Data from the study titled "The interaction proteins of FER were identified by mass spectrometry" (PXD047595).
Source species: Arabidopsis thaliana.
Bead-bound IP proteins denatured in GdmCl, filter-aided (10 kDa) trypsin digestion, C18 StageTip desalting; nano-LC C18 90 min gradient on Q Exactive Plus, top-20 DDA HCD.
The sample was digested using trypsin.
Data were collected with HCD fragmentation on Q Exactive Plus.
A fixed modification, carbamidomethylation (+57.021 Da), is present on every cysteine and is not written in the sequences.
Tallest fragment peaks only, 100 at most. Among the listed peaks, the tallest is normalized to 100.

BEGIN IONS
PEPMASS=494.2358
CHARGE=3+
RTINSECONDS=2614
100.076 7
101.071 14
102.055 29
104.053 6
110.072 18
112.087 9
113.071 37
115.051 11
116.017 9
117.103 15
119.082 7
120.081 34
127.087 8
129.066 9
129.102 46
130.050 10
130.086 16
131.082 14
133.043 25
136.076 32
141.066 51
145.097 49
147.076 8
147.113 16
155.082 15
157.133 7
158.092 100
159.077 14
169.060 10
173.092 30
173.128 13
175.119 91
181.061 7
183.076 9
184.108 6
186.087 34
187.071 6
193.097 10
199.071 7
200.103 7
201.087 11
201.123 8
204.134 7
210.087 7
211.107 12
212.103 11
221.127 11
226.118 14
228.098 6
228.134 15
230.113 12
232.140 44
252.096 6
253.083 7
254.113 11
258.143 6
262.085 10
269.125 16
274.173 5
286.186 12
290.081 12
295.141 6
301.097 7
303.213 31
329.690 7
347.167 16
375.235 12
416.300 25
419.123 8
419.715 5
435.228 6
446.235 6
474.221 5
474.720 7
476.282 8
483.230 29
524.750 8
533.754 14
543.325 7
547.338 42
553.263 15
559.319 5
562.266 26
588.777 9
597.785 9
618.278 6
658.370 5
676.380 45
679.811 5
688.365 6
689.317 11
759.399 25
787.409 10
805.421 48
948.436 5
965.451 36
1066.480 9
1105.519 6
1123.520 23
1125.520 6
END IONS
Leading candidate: NATAGTCEEMIKR (low, 50%); alternatively NATAGTCEEMLKR (low, 50%)
Fragment matches (top candidate):
int. AG-CO: 101.071
immonium E: 102.055
immonium M: 104.053
immonium R-NH3: 112.087
int. AG: 129.066
int. GT-CO: 131.082
immonium C(cam): 133.043
int. GT-H2O: 141.066
int. AT-CO: 145.097
int. AT-H2O: 155.082
a2: 158.092
int. GT: 159.077
b2-NH3: 169.060
int. AT: 173.092
y1: 175.119
b2: 186.087
int. TAG-H2O: 212.103
int. TAG: 230.113
int. TC: 262.085
b3-H2O: 269.125
y4(2+): 274.173
y2-NH3: 286.186
int. CE: 290.081
y2: 303.213
y5-H2O(2+): 329.690
y3: 416.300
int. CEE: 419.123
y7-H2O(2+): 474.221
y7-NH3(2+): 474.720
y7(2+): 483.230
y8-H2O(2+): 524.750
y8(2+): 533.754
y4: 547.338
y9-H2O(2+): 553.263
y9(2+): 562.266
y10-H2O(2+): 588.777
y10(2+): 597.785
y5-H2O: 658.370
y5: 676.380
y6-H2O: 787.409
y6: 805.421
y7-NH3: 948.436
y7: 965.451
y9-H2O: 1105.519
y9: 1123.520